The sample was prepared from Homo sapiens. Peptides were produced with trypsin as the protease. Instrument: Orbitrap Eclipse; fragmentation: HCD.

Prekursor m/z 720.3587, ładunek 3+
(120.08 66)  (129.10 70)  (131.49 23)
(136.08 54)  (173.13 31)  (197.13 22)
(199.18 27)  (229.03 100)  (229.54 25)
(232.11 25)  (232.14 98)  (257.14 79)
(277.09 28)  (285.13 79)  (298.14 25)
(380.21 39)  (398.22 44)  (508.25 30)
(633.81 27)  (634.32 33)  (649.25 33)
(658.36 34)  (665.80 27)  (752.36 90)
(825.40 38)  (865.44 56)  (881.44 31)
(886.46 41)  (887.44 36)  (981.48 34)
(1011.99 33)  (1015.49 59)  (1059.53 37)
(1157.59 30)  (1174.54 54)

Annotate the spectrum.
232.14 y2 +GR, 752.36 y6, 865.44 y7 +L, 1059.53 y9 +GH, 1174.54 y10 +D, 881.44 y15^2+, 285.13 b2 +HF, 398.22 b3 +I, 658.36 b5 +LF, 886.46 b7 +NN, 1157.59 b10 +VDG, 380.21 b3-H2O, 257.14 a2, 120.08 F immonium, 136.08 Y immonium

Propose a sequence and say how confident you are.
HFILFNNVDGHLYELDGR, 99%